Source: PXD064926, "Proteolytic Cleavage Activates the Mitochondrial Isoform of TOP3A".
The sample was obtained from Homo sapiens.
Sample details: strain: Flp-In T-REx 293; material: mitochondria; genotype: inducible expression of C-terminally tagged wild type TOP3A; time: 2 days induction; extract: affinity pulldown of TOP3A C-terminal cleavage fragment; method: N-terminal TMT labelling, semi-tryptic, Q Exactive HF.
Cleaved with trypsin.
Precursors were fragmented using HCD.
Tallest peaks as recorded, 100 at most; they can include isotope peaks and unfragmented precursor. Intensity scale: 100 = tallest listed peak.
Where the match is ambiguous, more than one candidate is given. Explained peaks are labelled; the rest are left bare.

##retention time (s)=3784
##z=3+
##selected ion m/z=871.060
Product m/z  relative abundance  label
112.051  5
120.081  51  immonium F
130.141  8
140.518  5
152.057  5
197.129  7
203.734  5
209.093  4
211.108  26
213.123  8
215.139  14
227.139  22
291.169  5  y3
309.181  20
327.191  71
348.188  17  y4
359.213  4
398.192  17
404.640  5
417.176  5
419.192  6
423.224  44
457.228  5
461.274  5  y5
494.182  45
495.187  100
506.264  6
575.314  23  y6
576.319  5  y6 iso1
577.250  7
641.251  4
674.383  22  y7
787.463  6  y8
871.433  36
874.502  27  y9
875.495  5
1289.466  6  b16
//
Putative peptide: FSSC[Methylthio]GGGGGSFGAGGGFGSRSLVNLGGSK with an M+1 precursor
Certainty: very likely, 90%
Elemental formula: C109H168N34O37S2; Theoretical neutral mass: 2609.1751 Da; Cleavages seen: 8 of 28; From protein: Keratin, type II cytoskeletal 1 (KRT1, P04264); Location: 46-74; Stretches of unproven order: F1-G16, F17-R20, G27-K29